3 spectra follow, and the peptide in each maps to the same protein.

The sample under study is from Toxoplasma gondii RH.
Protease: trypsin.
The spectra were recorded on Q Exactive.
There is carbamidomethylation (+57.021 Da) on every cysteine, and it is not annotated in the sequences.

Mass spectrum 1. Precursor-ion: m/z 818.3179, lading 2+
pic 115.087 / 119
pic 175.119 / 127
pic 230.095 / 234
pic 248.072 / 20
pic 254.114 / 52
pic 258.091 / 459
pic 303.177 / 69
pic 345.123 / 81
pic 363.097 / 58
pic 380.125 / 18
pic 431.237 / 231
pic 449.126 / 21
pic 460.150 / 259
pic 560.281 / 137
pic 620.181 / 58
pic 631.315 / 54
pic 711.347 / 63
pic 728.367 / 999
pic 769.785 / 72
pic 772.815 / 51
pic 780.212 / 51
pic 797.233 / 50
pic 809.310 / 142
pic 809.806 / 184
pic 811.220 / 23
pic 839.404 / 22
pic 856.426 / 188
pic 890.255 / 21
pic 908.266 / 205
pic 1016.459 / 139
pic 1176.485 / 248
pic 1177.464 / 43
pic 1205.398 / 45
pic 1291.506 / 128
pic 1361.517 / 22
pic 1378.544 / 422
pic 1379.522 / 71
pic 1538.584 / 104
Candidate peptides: {"PCSDCCQPAEQQR": "99%"}
Fragment assignments: 175.119 is y1, 230.095 is a2, 248.072 is internal CS, 258.091 is b2, 303.177 is y2, 345.123 is b3, 363.097 is internal CSD, 431.237 is y3, 449.126 is internal CCQ, 460.150 is b4, 560.281 is y4, 620.181 is b5, 631.315 is y5, 711.347 is y6-17, 728.367 is y6, 769.785 is y12^2, 780.212 is b6, 809.310 is p-18^2, 809.806 is p-17^2, 839.404 is y7-17, 856.426 is y7, 890.255 is b7-18, 908.266 is b7, 1016.459 is y8, 1176.485 is y9, 1205.398 is b10, 1291.506 is y10, 1361.517 is y11-17, 1378.544 is y11, 1538.584 is y12

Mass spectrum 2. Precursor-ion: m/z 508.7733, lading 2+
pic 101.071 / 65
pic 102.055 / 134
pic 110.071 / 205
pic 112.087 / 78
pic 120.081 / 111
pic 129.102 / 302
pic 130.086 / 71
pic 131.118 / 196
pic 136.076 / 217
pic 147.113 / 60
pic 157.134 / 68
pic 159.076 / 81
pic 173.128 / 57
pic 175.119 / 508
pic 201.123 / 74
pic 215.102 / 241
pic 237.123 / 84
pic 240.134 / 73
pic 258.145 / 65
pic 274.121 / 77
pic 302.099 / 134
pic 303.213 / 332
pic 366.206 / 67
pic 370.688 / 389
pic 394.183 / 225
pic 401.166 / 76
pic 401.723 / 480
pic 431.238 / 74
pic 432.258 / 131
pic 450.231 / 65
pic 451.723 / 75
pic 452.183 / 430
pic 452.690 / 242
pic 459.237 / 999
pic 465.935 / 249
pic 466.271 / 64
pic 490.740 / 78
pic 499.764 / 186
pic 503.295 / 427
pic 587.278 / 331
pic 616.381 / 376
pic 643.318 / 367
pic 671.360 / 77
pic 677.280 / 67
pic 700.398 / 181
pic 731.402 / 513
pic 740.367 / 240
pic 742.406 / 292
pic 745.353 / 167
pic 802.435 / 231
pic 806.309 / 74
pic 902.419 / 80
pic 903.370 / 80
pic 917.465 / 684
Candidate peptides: {"VN[Deamidated]ADLAEKR": "99%"}
Fragment assignments: 102.055 is imm. E, 112.087 is imm. R-17, 175.119 is y1, 215.102 is b2, 258.145 is a3, 302.099 is internal N[Deamidated]AD, 303.213 is y2, 366.206 is y6^2, 401.166 is b4, 401.723 is y7^2, 432.258 is y3, 450.231 is y8-18^2, 459.237 is y8^2, 499.764 is p-18^2, 503.295 is y4, 616.381 is y5, 731.402 is y6, 802.435 is y7, 917.465 is y8

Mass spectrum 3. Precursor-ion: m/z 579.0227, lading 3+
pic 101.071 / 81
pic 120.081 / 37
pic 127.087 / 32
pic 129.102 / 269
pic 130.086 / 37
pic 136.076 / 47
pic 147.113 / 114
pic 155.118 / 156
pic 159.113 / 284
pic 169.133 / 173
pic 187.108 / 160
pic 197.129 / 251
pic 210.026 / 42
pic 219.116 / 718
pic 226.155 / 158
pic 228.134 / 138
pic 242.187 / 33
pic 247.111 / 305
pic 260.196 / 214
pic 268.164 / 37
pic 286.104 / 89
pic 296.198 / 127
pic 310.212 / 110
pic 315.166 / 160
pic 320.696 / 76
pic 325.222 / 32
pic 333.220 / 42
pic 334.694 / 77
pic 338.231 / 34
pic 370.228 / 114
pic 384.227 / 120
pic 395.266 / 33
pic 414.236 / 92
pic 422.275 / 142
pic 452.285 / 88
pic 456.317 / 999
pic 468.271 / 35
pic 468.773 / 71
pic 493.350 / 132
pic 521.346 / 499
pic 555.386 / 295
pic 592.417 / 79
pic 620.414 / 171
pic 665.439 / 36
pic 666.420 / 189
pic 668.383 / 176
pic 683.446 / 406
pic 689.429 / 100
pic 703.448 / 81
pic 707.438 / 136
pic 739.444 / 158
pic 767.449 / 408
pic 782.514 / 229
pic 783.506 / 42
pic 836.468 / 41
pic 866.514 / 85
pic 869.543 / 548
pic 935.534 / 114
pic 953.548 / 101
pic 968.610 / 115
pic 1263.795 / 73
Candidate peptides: {"M[Oxidation]VPKPVVVSVQVPVLK": "98%"}
Fragment assignments: 101.071 is imm. Q, 129.102 is y1-18, 130.086 is y1-17, 147.113 is y1, 159.113 is internal VS-28, 169.133 is internal VP-28, 187.108 is internal VS, 197.129 is internal VP, 219.116 is a2, 226.155 is internal PK, 228.134 is internal VQ, 242.187 is y2-18, 247.111 is b2, 260.196 is y2, 296.198 is internal PVV, 310.212 is internal PVL, 315.166 is internal SVQ, 325.222 is internal VPK, 334.694 is b6^2, 384.227 is b7^2, 395.266 is internal PVVV, 414.236 is internal VSVQ, 422.275 is internal VPKP, 456.317 is y4, 468.271 is b9-18^2, 521.346 is internal PKPVV, 555.386 is y5, 620.414 is internal PKPVVV, 666.420 is y6-17, 668.383 is b6, 683.446 is y6, 703.448 is b7-64, 767.449 is b7, 782.514 is y7, 866.514 is b8, 869.543 is y8, 935.534 is b9-18, 953.548 is b9, 968.610 is y9, 1263.795 is y12

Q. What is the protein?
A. Alveolin domain containing intermediate filament IMC1 (BN1205_024030, A0A0F7V263).

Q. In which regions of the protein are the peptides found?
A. PCSDCCQPAEQQR (8-20), MVPKPVVVSVQVPVLK (345-360), VNADLAEKR (440-448).

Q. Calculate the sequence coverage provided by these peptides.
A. A total of 38 of 609 residues (6%).